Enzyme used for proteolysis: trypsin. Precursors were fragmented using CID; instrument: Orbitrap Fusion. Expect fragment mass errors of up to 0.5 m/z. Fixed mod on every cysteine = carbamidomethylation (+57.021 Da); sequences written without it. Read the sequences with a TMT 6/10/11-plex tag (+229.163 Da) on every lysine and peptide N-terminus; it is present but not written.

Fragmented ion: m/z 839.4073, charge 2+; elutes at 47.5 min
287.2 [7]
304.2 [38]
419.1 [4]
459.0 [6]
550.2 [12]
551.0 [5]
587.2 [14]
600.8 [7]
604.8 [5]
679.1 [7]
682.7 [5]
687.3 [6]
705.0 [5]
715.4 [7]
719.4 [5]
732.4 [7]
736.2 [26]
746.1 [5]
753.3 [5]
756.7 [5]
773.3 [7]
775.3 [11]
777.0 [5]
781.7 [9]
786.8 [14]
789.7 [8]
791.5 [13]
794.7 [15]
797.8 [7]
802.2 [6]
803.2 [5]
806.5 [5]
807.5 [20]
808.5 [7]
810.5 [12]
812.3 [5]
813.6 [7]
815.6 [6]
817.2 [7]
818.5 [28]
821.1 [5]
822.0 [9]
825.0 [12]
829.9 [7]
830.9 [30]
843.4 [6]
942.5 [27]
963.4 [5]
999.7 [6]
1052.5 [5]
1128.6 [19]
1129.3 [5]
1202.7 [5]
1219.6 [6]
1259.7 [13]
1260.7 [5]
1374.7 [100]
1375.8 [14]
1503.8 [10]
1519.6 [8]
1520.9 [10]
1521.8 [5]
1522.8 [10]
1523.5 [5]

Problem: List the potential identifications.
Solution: TQQQQVGEMDER - very strong, 99%

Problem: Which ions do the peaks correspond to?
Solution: y2-NH3 at 287.2, y2 at 304.2, y3 at 419.1, y4 at 550.2, y4 iso1 at 551.0, b3 at 587.2, y5 at 679.1, a4 at 687.3, b4 at 715.4, y6-NH3 at 719.4, y6 at 736.2, a5 at 815.6, y7-NH3 at 818.5, b5 at 843.4, b6 at 942.5, y8 at 963.4, b7 at 999.7, b8 at 1128.6, y10 at 1219.6, b9 at 1259.7, b9 iso1 at 1260.7, b10 at 1374.7, b10 iso1 at 1375.8, b11 at 1503.8

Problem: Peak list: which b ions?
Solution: b3, b4, b5, b6, b7, b8, b9, b10 and b11.

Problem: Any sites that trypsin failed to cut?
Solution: Missed sites: 0.

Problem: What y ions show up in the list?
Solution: y2, y3, y4, y5, y6, y8 and y10.